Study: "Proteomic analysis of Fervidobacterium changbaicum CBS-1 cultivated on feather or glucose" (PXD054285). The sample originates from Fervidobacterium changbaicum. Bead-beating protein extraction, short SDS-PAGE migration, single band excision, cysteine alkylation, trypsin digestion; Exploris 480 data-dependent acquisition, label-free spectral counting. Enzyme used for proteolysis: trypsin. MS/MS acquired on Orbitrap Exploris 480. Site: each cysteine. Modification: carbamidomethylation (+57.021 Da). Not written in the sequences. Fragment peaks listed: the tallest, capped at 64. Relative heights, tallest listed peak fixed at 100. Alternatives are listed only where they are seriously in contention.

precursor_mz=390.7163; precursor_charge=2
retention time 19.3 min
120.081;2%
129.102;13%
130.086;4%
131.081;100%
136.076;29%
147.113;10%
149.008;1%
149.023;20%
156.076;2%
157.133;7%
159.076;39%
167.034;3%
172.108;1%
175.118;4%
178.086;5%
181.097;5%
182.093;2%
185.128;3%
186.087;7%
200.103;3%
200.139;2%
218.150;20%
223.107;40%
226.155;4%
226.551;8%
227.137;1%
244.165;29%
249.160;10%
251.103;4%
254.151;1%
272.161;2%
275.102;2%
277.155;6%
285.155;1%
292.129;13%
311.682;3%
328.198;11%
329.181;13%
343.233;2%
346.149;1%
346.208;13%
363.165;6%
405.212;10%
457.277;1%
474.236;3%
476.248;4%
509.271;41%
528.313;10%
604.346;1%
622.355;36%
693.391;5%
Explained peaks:
mz,ion
147.113,y1+ +K
218.150,y2+ +A
346.208,y3+ +Q
509.271,y4+ +Y
622.355,y5+ +L
311.682,y5++
693.391,y6+ +A
159.076,b2+ +SA
272.161,b3+ +L
129.102,y1-H2O+
130.086,y1-NH3+
200.139,y2-H2O+
328.198,y3-H2O+
329.181,y3-NH3+
254.151,b3-H2O+
131.081,a2+
244.165,a3+
157.133,internal-AL-CO
172.108,internal-QA-CO
185.128,internal-AL
200.103,internal-QA
249.160,internal-LY-CO
277.155,internal-LY
292.129,internal-YQ
363.165,internal-YQA
405.212,internal-LYQ
476.248,internal-ALYQ
136.076,imm Y
Proposed peptides:
  SALYQAK, probability 99%
Mods: none
Elemental formula: C35H57N9O11
Precursor mass error: +0.4 ppm
Explained intensity: 77%
Cleavages seen: 6 of 6
Species: Fervidobacterium changbaicum
Observed mass: 779.418 Da